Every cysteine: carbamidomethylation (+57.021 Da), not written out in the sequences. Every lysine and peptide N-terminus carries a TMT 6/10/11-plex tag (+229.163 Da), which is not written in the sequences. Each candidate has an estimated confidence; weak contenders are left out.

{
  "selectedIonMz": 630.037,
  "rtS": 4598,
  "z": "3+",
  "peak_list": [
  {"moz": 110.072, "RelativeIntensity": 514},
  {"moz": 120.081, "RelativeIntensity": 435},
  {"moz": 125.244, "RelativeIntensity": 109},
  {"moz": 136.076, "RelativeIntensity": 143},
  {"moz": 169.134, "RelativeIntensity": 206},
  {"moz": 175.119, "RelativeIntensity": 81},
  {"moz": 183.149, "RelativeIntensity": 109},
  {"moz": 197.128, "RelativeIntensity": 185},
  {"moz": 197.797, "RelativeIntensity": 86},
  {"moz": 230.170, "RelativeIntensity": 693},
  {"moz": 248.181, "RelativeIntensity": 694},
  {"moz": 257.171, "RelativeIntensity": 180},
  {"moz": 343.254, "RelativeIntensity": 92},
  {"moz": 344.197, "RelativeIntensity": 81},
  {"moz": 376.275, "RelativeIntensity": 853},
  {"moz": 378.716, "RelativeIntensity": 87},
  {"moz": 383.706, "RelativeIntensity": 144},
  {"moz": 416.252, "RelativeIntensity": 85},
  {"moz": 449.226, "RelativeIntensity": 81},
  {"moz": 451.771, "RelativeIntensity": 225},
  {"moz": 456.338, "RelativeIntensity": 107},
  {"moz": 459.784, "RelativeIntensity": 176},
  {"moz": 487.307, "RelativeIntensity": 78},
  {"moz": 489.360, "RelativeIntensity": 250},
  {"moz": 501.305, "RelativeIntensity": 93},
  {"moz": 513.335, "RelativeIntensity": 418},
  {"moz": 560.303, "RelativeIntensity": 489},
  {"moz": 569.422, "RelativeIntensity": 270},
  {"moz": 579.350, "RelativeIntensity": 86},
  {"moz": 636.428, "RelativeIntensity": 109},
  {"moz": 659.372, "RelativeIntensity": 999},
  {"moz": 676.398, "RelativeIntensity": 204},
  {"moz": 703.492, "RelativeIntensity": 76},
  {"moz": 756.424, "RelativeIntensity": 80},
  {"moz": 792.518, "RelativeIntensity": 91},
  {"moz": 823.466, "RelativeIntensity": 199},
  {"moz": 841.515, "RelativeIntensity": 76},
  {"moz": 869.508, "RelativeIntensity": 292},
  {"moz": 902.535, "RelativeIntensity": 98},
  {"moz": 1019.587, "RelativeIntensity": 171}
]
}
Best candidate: SWGVPIPVFYHK
Probability: 99%
Other candidates: none in contention
Mods: only the fixed ones
Formula: C88[13C]8H140N18[15N]2O19
Intensity explained: 66%
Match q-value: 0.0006
Protein match: isoleucine--tRNA ligase (iars2, A0A8C5C391)
Measured neutral mass: 1887.089 Da
Interpreted peaks: imm H at 110.07, imm F at 120.08, imm Y at 136.08, VP-CO internal at 169.13, VP internal at 197.13, whole tag at 230.17, y2^2 at 257.17, PVF internal at 344.20, y1 at 376.28, y2 at 513.34, b3 at 560.30, b4 at 659.37, y3 at 676.40, b5 at 756.42, y4 at 823.47, a6 at 841.52, b6 at 869.51, y6 at 1019.59

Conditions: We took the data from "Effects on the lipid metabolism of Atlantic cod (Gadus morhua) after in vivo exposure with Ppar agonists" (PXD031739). This one is from Gadus morhua. Recorded for this sample: material: liver. Digestion: trypsin. The measurements used Q Exactive as the mass spectrometer and HCD for fragmentation.